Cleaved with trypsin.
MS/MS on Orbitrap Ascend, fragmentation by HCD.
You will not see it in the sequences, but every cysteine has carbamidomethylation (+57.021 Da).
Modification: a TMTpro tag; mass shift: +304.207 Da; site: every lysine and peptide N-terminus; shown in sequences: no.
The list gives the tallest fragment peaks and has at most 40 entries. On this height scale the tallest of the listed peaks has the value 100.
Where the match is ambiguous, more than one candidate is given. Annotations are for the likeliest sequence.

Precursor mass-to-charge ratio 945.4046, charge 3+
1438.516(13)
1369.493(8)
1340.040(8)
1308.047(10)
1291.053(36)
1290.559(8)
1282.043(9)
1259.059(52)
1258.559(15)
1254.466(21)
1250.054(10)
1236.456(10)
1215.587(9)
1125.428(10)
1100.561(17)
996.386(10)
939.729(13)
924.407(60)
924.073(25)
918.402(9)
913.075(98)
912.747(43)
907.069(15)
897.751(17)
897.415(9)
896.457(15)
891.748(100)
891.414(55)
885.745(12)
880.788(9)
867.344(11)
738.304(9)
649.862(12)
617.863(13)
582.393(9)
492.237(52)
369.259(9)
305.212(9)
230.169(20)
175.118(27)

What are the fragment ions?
[(175.118, "y1"), (492.237, "y4"), (738.304, "y6"), (867.344, "y7"), (996.386, "y8"), (1125.428, "y9"), (1254.466, "y10"), (1369.493, "y11"), (369.259, "b1^2+"), (649.862, "b6^2+"), (1236.456, "y10-H2O"), (1438.516, "y12-H3PO4"), (912.747, "p-H3PO4^3+"), (924.073, "p-CH4SO^3+"), (939.729, "p-NH3^3+"), (305.212, "intact tag"), (913.075, "p-H3PO4^3+ iso1"), (924.407, "p-CH4SO^3+ iso1")]

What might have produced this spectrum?
KM[Oxidation]LGEDS[Phospho]DEEEEMDTSER
P(correct): 0.99

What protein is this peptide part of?
Kanadaptin (SLC4A1AP, Q9BWU0, Homo sapiens), residues 252 to 269.

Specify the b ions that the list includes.
b1 and b6.

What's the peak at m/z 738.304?
Peak m/z 738.304 -> y6: the last 6 residues (MDTSER), charge 1+.